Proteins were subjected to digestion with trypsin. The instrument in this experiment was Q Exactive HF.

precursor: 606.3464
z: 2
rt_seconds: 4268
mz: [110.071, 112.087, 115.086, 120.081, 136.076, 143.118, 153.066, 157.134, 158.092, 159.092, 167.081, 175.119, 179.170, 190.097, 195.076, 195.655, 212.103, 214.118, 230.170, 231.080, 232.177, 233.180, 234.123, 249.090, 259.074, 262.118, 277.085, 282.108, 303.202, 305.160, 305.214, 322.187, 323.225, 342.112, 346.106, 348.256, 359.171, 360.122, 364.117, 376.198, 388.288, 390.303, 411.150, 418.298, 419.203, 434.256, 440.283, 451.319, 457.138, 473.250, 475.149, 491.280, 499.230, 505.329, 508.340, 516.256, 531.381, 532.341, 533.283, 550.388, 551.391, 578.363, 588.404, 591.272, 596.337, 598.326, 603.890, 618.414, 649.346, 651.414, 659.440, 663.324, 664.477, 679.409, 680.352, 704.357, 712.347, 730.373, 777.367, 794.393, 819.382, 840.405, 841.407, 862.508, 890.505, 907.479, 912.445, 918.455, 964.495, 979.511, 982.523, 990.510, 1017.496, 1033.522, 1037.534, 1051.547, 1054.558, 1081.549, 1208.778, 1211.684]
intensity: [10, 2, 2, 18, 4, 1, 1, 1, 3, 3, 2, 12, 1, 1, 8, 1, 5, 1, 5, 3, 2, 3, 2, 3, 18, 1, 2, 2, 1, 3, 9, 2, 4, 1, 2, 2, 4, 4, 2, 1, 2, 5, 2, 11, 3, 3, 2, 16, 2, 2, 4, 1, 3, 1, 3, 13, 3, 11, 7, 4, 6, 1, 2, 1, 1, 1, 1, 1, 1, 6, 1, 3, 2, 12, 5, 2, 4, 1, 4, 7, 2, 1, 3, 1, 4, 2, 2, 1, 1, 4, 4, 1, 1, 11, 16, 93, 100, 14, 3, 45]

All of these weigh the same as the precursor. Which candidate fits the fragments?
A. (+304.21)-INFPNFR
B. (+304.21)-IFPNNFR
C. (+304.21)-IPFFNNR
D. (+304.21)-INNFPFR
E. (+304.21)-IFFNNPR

The peptide is (+304.21)-INFPNFR (A). Matched b and y ion counts: 9 for A, 5 for B, 3 for C, 7 for D and 3 for E.

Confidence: 0.98
What each peak is:
  112.087 immonium R-NH3
  120.081 immonium F
  158.092 y1-NH3
  175.119 y1
  305.160 y2-NH3
  305.214 cleaved tag
  322.187 y2
  359.171 int(NFP)
  390.303 a1
  418.298 b1
  419.203 y3-NH3
  516.256 y4-NH3
  532.341 b2
  533.283 y4
  651.414 a3
  663.324 y5-NH3
  679.409 b3
  680.352 y5
  777.367 y6-NH3
  794.393 y6
  862.508 a5
  890.505 b5
  1211.684 p